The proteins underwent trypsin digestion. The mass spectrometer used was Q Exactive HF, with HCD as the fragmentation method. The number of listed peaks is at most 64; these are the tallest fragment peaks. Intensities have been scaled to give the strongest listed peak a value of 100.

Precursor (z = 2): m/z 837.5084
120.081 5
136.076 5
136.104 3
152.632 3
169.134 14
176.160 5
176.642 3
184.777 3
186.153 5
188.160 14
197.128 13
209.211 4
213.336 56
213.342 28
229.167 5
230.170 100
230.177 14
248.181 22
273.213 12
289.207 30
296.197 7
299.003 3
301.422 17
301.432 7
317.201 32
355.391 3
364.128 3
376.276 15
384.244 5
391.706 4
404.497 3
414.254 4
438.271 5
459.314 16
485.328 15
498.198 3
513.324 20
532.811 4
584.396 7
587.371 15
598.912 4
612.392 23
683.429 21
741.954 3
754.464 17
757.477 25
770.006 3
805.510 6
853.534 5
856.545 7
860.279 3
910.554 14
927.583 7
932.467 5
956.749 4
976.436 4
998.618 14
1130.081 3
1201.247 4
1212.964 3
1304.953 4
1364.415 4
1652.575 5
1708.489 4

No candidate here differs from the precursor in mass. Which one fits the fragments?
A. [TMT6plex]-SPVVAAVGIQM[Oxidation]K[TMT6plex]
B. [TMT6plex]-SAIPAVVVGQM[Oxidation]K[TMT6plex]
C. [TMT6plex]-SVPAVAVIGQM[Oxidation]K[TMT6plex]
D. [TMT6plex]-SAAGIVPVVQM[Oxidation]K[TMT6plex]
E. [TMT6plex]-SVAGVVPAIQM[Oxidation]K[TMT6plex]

A: [TMT6plex]-SPVVAAVGIQM[Oxidation]K[TMT6plex]. b and y ions that find a matching peak: 9 for A, 2 for B, 6 for C, 2 for D and 3 for E.

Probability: 99%
Annotation:
  230.170 tag ion
  289.207 a(1)
  296.197 PVV internal
  317.201 b(1)
  376.276 y(1)
  414.254 b(2)
  438.271 PVVAA internal
  459.314 y(2)-CH4SO
  485.328 a(3)
  513.324 b(3)
  584.396 a(4)
  587.371 y(3)-CH4SO
  612.392 b(4)
  683.429 b(5)
  754.464 b(6)
  757.477 y(5)-CH4SO
  805.510 parent-CH4SO^2
  853.534 b(7)
  856.545 y(6)-CH4SO
  910.554 b(8)
  927.583 y(7)-CH4SO
  998.618 y(8)-CH4SO